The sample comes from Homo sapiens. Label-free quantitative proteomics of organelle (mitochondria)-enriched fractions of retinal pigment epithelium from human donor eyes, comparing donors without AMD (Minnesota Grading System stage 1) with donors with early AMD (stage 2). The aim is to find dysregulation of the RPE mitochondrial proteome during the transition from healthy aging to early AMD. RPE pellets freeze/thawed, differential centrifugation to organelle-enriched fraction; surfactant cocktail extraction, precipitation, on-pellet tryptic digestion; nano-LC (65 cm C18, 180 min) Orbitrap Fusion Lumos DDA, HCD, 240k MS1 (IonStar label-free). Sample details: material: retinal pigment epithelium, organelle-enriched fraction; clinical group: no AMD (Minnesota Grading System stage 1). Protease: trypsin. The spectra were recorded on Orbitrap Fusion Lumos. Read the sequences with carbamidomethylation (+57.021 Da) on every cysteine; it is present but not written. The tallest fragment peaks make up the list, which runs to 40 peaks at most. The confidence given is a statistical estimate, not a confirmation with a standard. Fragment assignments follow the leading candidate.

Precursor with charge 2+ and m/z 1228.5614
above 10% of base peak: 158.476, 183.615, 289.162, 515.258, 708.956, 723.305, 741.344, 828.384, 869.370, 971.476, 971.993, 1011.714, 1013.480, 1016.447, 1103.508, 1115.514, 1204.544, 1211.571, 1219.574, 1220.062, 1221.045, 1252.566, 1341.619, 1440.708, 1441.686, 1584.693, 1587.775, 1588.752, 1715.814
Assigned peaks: 289.162 -> y2, 515.258 -> y4, 741.344 -> y6, 828.384 -> y7, 1103.508 -> y9, 1204.544 -> y10, 1341.619 -> y11, 1440.708 -> y12, 1587.775 -> y13, 1715.814 -> y14, 869.370 -> b8, 1016.447 -> b9, 1115.514 -> b10, 1252.566 -> b11, 723.305 -> b7-H2O, 1219.574 -> parent-H2O²⁺, 1220.062 -> parent-NH3²⁺
Shortlist:
* NETSATHQFVHTFQSPEPENR [0.99]
PTMs: none; Matched intensity: 69%; Bond coverage: 10 of 20; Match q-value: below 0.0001; Protein: G-protein coupled receptor-associated protein LMBRD2 (LMBRD2, Q68DH5); Observed mass: 2455.108 Da